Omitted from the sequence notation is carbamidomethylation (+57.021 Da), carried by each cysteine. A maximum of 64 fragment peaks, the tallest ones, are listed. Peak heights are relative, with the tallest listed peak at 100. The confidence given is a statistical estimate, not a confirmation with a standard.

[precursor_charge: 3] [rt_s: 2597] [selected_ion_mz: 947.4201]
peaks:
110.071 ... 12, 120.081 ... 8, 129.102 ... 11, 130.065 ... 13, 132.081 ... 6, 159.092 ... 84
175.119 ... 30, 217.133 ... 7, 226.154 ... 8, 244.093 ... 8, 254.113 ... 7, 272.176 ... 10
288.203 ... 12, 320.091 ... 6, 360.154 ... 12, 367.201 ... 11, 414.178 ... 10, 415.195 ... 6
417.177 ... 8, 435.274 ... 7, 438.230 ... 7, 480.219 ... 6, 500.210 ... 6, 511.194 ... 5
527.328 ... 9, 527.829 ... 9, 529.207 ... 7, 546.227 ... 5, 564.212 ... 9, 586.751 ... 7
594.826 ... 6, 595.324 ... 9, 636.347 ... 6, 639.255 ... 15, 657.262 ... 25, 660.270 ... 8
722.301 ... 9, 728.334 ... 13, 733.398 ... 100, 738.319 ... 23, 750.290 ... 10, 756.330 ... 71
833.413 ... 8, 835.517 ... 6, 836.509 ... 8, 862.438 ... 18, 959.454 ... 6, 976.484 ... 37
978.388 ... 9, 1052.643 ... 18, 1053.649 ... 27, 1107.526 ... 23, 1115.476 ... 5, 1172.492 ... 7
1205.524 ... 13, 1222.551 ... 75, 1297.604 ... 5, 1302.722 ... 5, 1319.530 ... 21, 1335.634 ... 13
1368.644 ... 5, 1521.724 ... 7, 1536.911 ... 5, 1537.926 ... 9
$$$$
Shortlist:
* EFHDQVPFDGM(+15.99)WIDMNEPSNFIR [very high, 99%]
Formula: C127H178N32O39S2
Calculated monoisotopic mass: 2839.2370 Da
Mass error: +0.5 ppm
Explained intensity: 76%
Bond coverage: 17 of 22
Protein match: Lysosomal alpha-glucosidase (GAA, P10253)
Species: Homo sapiens
Ions assigned:
mz,ion
110.071,immonium H
120.081,immonium F
159.092,immonium W
175.119,y1
244.093,int. DQ
288.203,y2
320.091,int. DGM(+15.99)
360.154,int. PFD
367.201,y6 2+
414.178,b3
415.195,int. WID
417.177,int. PFDG
435.274,y3
480.219,int. HDQV
511.194,b4-H2O
529.207,b4
564.212,int. PFDGM(+15.99)
586.751,b10 2+
636.347,y5
639.255,b5-H2O
657.262,b5
660.270,b11 2+
728.334,a6
733.398,y6
738.319,b6-H2O
750.290,int. PFDGM(+15.99)W
756.330,b6
862.438,y7
959.454,y8-NH3
976.484,y8
1107.526,y9
1115.476,b9
1172.492,b10
1205.524,y10-NH3
1222.551,y10
1319.530,b11
1335.634,y11
1521.724,y12

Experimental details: This sample is of Homo sapiens origin. Recorded for this sample: material: urine; clinical group: healthy; extract: protein fraction (ultrafiltration retentate, digested); fraction: fraction 6; method: LC-MS/MS, Q Exactive. Precursors were fragmented using HCD.